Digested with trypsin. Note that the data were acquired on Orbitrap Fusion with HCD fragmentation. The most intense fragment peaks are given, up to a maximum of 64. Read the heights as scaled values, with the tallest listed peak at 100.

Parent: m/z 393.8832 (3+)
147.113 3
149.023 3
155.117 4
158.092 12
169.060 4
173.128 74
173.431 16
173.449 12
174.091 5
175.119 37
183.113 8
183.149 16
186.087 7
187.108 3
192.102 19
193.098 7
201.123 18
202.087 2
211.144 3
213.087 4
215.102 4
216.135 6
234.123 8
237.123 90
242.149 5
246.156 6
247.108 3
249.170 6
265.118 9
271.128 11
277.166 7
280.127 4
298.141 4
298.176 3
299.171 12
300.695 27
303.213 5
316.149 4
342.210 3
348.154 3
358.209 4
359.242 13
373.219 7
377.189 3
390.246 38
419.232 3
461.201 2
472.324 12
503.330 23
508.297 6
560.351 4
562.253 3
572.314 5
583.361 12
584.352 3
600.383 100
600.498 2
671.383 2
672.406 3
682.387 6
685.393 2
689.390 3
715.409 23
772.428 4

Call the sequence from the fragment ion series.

Precursor at m/z 393.8832 and 3+, hence neutral mass 1178.628 Da.

Series: y; read from: C-terminus; start: water plus a proton (19.018):
y1 175.119: +156.101 = R
y2 303.213: +128.094 = K
y3 390.246: +87.033 = S
y4 503.330: +113.084 = L/I
y5 600.383: +97.053 = P
y6 715.409: +115.026 = D
Beyond the last y ion, up to the whole peptide (MH+): 464.23 = a gap that this step does not resolve

These singly charged ions give only part of the sequence: [gap 464.23]DPLSKR. Any L could be I.

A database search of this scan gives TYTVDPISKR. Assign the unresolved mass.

Gap 464.23 -> TYTV (464.227)
Whole peptide: calculated 1178.630 Da, measured 1178.628.

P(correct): 99%
Matched peaks: 158.092 [y1-NH3+], 173.128 [int TV-CO], 175.119 [y1+], 183.113 [int TV-H2O], 183.149 [int PI-CO], 187.108 [int VD-CO], 201.123 [int TV], 211.144 [int PI], 213.087 [int DP], 215.102 [int VD], 216.135 [int SK], 237.123 [a2+], 247.108 [b2-H2O+], 265.118 [b2+], 298.141 [int TVD-H2O], 298.176 [int PIS], 300.695 [y5++], 303.213 [y2+], 316.149 [int TVD], 348.154 [b3-H2O+], 358.209 [y6++], 373.219 [y3-NH3+], 390.246 [y3+], 503.330 [y4+], 562.253 [b5-H2O+], 583.361 [y5-NH3+], 600.383 [y5+], 715.409 [y6+]